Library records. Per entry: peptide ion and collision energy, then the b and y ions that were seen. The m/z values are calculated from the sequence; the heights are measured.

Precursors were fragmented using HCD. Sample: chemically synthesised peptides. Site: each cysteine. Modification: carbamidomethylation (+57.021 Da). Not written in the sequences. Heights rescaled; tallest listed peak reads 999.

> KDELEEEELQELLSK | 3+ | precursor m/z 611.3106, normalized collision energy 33
717.414 (999) [y6]; 234.145 (919) [y2]; 589.356 (822) [y5]; 1002.426 (789) [b8];
744.341 (556) [b6]; 347.229 (551) [y3]; 615.298 (529) [b5]; 830.498 (521) [y7];
873.384 (503) [b7]; 460.313 (424) [y4]; 486.256 (324) [b4]; 147.113 (211) [y1];
959.541 (203) [y8]; 244.129 (193) [b2]; 373.172 (164) [b3]; 1115.510 (134) [b9];
415.753 (92) [y7^2]; 686.809 (59) [b11^2]; 1088.583 (53) [y9]; 437.195 (51) [b7^2];
359.211 (47) [y6^2]; 1372.611 (43) [b11]; 308.153 (37) [b5^2]; 501.717 (30) [b8^2];
1243.569 (24) [b10]; 622.288 (23) [b10^2]; 372.674 (18) [b6^2]; 558.259 (18) [b9^2];
1217.626 (12) [y10]; 1485.696 (10) [b12]; 743.351 (9) [b12^2]

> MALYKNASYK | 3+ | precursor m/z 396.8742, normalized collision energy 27
529.287 (999) [y9^2]; 147.113 (803) [y1]; 437.227 (647) [y7^2]; 493.769 (571) [y8^2];
873.446 (543) [y7]; 710.383 (535) [y6]; 397.208 (523) [y3]; 582.288 (473) [y5];
203.085 (261) [b2]; 468.245 (189) [y4]; 310.176 (163) [y2]; 355.695 (143) [y6^2];
316.169 (61) [b3]; 199.108 (48) [y3^2]; 986.531 (45) [y8]

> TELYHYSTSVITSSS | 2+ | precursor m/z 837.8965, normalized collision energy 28
1181.547 (999) [b10]; 1294.631 (932) [b11]; 193.082 (781) [y2]; 698.343 (561) [b12^2];
381.162 (552) [y4]; 1082.479 (510) [b9]; 807.367 (381) [b6]; 280.114 (363) [y3];
591.277 (322) [b10^2]; 644.304 (290) [b5]; 494.246 (272) [y5]; 231.098 (250) [b2];
647.819 (226) [b11^2]; 995.447 (216) [b8]; 894.399 (200) [b7]; 541.743 (167) [b9^2];
1395.679 (163) [b12]; 344.182 (147) [b3]; 106.050 (60) [y1]; 741.859 (44) [b13^2];
507.245 (29) [b4]; 447.703 (22) [b7^2]

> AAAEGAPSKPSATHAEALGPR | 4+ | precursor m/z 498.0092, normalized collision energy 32
603.815 (999) [y12^2]; 506.939 (923) [y15^3]; 759.905 (912) [y15^2]; 143.081 (816) [b2];
616.318 (571) [y19^3]; 713.394 (462) [y7]; 592.639 (460) [y18^3]; 549.625 (406) [y17^3];
642.357 (333) [y6]; 1206.623 (301) [y12]; 823.934 (268) [y17^2]; 667.862 (233) [y13^2];
711.378 (233) [y14^2]; 425.730 (223) [y8^2]; 513.314 (203) [y5]; 214.119 (171) [b3];
329.193 (155) [y3]; 850.453 (135) [y8]; 530.618 (108) [y16^3]; 639.997 (108) [y20^3];
442.277 (104) [y4]; 555.289 (86) [y11^2]; 476.254 (65) [y9^2]; 888.455 (64) [y18^2];
951.501 (59) [y9]; 795.423 (59) [y16^2]; 402.879 (58) [y12^3]; 400.183 (52) [b5];
175.119 (52) [y1]; 511.773 (51) [y10^2]; 445.577 (46) [y13^3]; 573.288 (27) [b19^3];
474.588 (27) [y14^3]; 272.172 (25) [y2]

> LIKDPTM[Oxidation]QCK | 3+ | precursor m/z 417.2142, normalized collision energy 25
568.776 (999) [y9^2]; 512.234 (328) [y8^2]; 895.365 (63) [y7]; 582.237 (52) [y4];
227.175 (26) [b2]; 470.297 (13) [b4]; 435.202 (12) [y3]; 307.143 (11) [y2];
147.113 (8) [y1]; 683.285 (7) [y5]; 334.703 (6) [b6^2]; 448.186 (5) [y7^2];
291.622 (5) [y4^2]; 567.350 (4) [b5]; 668.398 (3) [b6]; 284.179 (3) [b5^2];
235.652 (2) [b4^2]; 1023.460 (2) [y8]; 355.270 (2) [b3]; 408.220 (2) [b7^2]

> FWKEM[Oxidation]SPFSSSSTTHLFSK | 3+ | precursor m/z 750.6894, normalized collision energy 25
958.957 (999) [y17^2]; 1181.580 (478) [y11]; 920.484 (450) [y8]; 1007.516 (412) [y9];
334.155 (395) [b2]; 381.213 (342) [y3]; 833.452 (329) [y7]; 732.404 (287) [y6];
894.909 (274) [y16^2]; 825.360 (270) [b6]; 591.293 (247) [b4]; 591.293 (247) [y11^2];
756.870 (243) [y14^2]; 147.113 (223) [y1]; 1094.548 (222) [y10]; 713.354 (201) [y13^2];
234.145 (199) [y2]; 830.388 (184) [y15^2]; 494.297 (180) [y4]; 1008.962 (168) [b17^2];
547.777 (165) [y10^2]; 1425.701 (159) [y13]; 1069.481 (152) [b8]; 935.427 (151) [b16^2];
504.261 (138) [y9^2]; 878.885 (123) [b15^2]; 578.760 (120) [b9^2]; 460.745 (108) [y8^2];
664.828 (95) [y12^2]; 462.250 (93) [b3]

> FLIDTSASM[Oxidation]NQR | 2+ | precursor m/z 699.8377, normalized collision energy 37
261.160 (999) [b2]; 1025.432 (558) [y9]; 175.119 (365) [y1]; 910.405 (345) [y8];
809.357 (314) [y7]; 1138.516 (293) [y10]; 651.288 (285) [y5]; 722.325 (193) [y6];
303.178 (92) [y2]; 417.220 (82) [y3]

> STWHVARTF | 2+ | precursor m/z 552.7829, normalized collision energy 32
730.399 (999) [y6]; 365.703 (892) [y6^2]; 593.341 (891) [y5]; 166.086 (559) [y1];
494.272 (508) [y4]; 458.743 (347) [y7^2]; 916.479 (255) [y7]; 189.087 (196) [b2];
512.225 (133) [b4]; 611.294 (122) [b5]; 419.720 (95) [b7^2]

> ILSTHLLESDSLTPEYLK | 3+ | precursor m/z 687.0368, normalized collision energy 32
649.356 (999) [y5]; 750.403 (606) [y6]; 552.303 (314) [y4]; 552.314 (314) [b5];
227.175 (207) [b2]; 665.398 (193) [b6]; 1196.616 (177) [b11]; 325.181 (174) [y5^2];
950.519 (165) [y8]; 423.260 (164) [y3]; 863.487 (162) [y7]; 1152.578 (131) [y10];
907.525 (127) [b8]; 1065.546 (126) [y9]; 778.482 (113) [b7]; 1109.584 (112) [b10];
1281.621 (95) [y11]; 147.113 (89) [y1]; 260.197 (75) [y2]; 916.967 (73) [y16^2];
1394.705 (72) [y12]; 973.509 (63) [y17^2]; 822.928 (51) [y14^2]; 375.705 (49) [y6^2];
598.812 (47) [b11^2]; 994.557 (41) [b9]; 555.295 (37) [b10^2]; 705.877 (37) [b13^2];
1507.789 (28) [y13]; 454.266 (14) [b8^2]; 1410.747 (13) [b13]; 314.207 (11) [b3];
333.203 (10) [b6^2]

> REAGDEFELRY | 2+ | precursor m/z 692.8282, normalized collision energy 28
934.390 (999) [b8]; 451.266 (740) [y3]; 856.420 (607) [y6]; 602.291 (599) [b10^2];
529.237 (559) [b5]; 182.081 (328) [y1]; 658.279 (287) [b6]; 1047.474 (169) [b9];
727.377 (154) [y5]; 1228.548 (149) [y10]; 805.348 (149) [b7]; 1099.505 (94) [y9]